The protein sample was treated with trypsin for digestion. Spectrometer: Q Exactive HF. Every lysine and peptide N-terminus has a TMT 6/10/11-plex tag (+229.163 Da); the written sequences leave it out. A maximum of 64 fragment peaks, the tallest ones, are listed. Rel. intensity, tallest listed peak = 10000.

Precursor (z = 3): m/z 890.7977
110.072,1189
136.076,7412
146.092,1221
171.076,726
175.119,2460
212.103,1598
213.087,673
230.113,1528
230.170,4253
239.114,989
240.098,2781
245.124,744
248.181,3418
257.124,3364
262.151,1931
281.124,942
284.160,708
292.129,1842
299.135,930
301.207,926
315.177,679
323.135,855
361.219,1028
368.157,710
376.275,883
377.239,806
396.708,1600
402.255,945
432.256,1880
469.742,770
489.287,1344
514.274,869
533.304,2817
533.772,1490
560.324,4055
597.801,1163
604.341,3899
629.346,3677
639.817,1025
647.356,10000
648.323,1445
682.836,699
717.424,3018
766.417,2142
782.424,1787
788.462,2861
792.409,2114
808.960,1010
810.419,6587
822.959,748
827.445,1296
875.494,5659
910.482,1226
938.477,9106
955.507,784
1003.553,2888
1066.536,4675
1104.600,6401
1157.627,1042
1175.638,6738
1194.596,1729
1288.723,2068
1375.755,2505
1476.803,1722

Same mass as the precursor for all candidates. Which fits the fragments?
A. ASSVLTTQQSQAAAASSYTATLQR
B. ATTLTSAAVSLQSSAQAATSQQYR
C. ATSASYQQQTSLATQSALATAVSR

C - ATSASYQQQTSLATQSALATAVSR. Counting the matched b and y ions gives 3 for A, 5 for B and 24 for C.

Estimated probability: 99%
Assigned peaks:
647.36 → b_5
938.48 → b_7
136.08 → imm(Y)
1175.64 → y_12
810.42 → b_6
1104.60 → y_11
875.49 → y_9
1066.54 → b_8
230.17 → tag ion
560.32 → b_4
604.34 → y_6
629.35 → b_5-18
257.12 → internal QQ
717.42 → y_7
1003.55 → y_10
788.46 → y_8
533.30 → y_5
1375.76 → y_14
175.12 → y_1
792.41 → b_6-18
1288.72 → y_13
262.15 → y_2
432.26 → y_4
292.13 → internal YQ
782.42 → a_6
1194.60 → b_9
1476.80 → y_15
212.10 → internal QT-18
230.11 → internal QT
489.29 → b_3
910.48 → a_7
1157.63 → y_12-18
361.22 → y_3
402.26 → b_2
301.21 → b_1
245.12 → y_2-17